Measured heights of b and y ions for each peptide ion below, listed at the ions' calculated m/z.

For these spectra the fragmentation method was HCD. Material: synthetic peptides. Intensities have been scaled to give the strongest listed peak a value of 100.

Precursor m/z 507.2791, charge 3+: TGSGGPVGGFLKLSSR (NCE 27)
681.380=100 "y14^2"
637.864=78 "y13^2"
709.891=53 "y15^2"
580.843=52 "y11^2"
159.076=42 "b2"
609.354=37 "y12^2"
482.782=22 "y9^2"
246.108=11 "b3"
462.267=10 "y4"
964.557=8 "y9"
349.183=6 "y3"
175.119=6 "y1"
454.272=5 "y8^2"

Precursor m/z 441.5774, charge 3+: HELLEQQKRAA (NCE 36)
267.109=100 "b2"
380.193=96 "b3"
445.288=62 "y4"
573.347=59 "y5"
493.277=58 "b4"
701.405=40 "y6"
830.448=37 "y7"
317.193=35 "y3"
622.320=28 "b5"
943.532=19 "y8"
472.270=8 "y8^2"
528.812=7 "y9^2"
415.728=6 "y7^2"
750.378=5 "b6"
161.092=3 "y2"
593.333=3 "y10^2"
351.206=2 "y6^2"
223.148=1 "y4^2"

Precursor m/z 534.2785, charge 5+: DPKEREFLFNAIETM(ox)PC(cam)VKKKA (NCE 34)
581.798=100 "b9^2"
604.312=99 "y10^2"
508.264=64 "b8^2"
638.820=61 "b10^2"
415.749=57 "y7^2"
674.338=54 "b11^2"
218.150=48 "y2"
830.492=42 "y7"
539.791=39 "y9^2"
660.854=28 "y11^2"
489.267=22 "y8^2"
213.087=19 "b2"
346.245=17 "y3"
474.340=14 "y4"
451.722=9 "b7^2"
573.408=7 "y5"
696.373=5 "y12^2"
1015.521=4 "b8"
733.439=4 "y6"
440.905=3 "y11^3"
341.182=3 "b3"
902.437=3 "b7"
977.527=3 "y8"
360.196=2 "y9^3"
367.223=2 "y6^2"
626.326=2 "b5"
1162.589=2 "b9"
449.895=2 "b11^3"

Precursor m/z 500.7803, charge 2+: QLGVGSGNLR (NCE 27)
603.321=100 "y6"
759.411=60 "y8"
242.150=14 "b2"
546.299=13 "y5"
459.267=10 "y4"
702.389=7 "y7"
299.171=6 "b3"
872.495=4 "y9"
175.119=3 "y1"
398.240=3 "b4"
351.698=3 "y7^2"
288.203=2 "y2"
436.751=1 "y9^2"
402.246=1 "y3"
302.164=1 "y6^2"
455.261=1 "b5"
273.653=1 "y5^2"

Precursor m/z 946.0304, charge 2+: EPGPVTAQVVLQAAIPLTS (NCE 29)
417.234=100 "y4"
1474.826=19 "b15"
978.525=16 "b10"
1361.742=13 "b14"
207.098=9 "y2"
879.457=7 "b9"
1091.609=7 "b11"
530.318=6 "y5"
1219.668=4 "b12"
1290.705=4 "b13"
320.182=3 "y3"
780.389=1 "b8"
800.451=1 "y8"
581.293=1 "b6"